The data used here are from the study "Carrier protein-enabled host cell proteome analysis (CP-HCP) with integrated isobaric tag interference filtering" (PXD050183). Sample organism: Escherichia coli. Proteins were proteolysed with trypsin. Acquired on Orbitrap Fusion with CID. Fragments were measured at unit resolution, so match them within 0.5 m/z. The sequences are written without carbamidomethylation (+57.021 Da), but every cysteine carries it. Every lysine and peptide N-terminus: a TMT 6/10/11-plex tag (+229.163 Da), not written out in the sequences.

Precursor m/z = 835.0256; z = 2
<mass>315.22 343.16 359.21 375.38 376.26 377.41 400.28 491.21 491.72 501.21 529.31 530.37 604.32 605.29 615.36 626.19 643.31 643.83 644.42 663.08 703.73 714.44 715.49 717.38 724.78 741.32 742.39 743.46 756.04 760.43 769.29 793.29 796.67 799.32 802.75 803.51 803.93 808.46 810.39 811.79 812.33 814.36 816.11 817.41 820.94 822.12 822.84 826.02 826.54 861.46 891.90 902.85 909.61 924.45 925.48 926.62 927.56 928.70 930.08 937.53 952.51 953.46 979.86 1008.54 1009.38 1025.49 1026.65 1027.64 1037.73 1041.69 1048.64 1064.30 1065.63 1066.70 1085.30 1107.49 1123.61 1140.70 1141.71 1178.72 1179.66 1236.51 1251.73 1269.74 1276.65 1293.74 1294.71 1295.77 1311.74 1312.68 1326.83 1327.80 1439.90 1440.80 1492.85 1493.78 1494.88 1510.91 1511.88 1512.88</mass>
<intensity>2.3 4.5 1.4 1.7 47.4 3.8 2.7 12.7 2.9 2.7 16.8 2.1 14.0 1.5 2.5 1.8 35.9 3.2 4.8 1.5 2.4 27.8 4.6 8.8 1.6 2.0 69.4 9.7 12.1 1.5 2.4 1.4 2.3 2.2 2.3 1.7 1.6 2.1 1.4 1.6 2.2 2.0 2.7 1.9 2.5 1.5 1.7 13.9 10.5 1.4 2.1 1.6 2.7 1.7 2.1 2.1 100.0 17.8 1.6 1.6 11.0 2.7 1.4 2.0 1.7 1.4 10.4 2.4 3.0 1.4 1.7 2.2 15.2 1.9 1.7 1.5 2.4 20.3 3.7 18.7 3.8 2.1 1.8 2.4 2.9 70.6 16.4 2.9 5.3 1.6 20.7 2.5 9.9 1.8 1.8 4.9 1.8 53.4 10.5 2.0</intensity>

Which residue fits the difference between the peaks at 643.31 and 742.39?
The gap amounts to 99.08; the matching residue is valine (V) at residue mass 99.07.

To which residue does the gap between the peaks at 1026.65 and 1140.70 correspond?
Here the gap is 114.05, a match for asparagine (N) with its residue mass of 114.04.

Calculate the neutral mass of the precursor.
The neutral mass is 1668.037 Da, from (m/z − 1.00728) × 2.

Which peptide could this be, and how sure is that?
LGENVPLLIDK
How sure: 0.99

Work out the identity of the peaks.
y1 376.26, y2 491.21, y3 604.32, y4 717.38, y6 927.56, y7 1026.65, y8 1140.70, y9 1269.74, y10 1326.83, b1 343.16, b2 400.28, b3 529.31, b4 643.31, b5 742.39, b7 952.51, b8 1065.63, b9 1178.72, b10 1293.74, y6-H2O 909.61, y8-NH3 1123.61, b10-NH3 1276.65, a1 315.22, a3 501.21, a4 615.36, a5 714.44, a8 1037.73, p-H2O^2 826.02, y1 iso1 377.41, b3 iso1 530.37, y3 iso1 605.29, b5 iso1 743.46, y6 iso1 928.70, b7 iso1 953.46, y7 iso1 1027.64, b8 iso1 1066.70, y8 iso1 1141.71, b9 iso1 1179.66, b10 iso1 1294.71, y10 iso1 1327.80

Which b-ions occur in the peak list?
b1, b2, b3, b4, b5, b7, b8, b9 and b10.

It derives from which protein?
Uncharacterized protein YibT (yibT, P0C265), residues 4 to 14.